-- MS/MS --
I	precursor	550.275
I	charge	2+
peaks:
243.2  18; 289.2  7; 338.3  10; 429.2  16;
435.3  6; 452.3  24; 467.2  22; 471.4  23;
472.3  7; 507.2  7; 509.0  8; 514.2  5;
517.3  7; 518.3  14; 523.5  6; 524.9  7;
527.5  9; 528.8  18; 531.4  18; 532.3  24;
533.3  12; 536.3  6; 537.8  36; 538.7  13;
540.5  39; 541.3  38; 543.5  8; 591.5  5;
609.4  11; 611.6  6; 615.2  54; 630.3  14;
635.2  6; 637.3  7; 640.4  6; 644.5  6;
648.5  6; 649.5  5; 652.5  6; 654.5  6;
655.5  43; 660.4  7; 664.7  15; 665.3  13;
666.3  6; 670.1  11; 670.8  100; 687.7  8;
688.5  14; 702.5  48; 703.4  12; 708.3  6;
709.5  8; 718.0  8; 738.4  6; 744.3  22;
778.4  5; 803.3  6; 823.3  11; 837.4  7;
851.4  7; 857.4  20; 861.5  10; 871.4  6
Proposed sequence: EILEYYNR - secure, 99%
Mods: none; Molecular formula: C50H74N12O16; Monoisotopic mass: 1098.5346 Da; Backbone bonds with an ion: 5 of 7; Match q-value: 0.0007; Order taken from the database: E1-I2, N7-R8
Ion assignments:
615.2 → y4
452.3 → y3
467.2 → b4-18
744.3 → y5
857.4 → y6
243.2 → b2
429.2 → y6^2+
630.3 → b5-18
338.3 → b3-18
289.2 → y2
648.5 → b5
435.3 → y3-17

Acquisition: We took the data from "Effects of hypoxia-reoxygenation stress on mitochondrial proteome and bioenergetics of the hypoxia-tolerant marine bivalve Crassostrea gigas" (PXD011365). Source species: Magallana gigas. Sample conditions: material: gill mitochondria; extract: phosphoprotein-enriched mitochondrial proteins. Proteins were subjected to digestion with trypsin. MS2 resolution: low (0.5 m/z tolerance).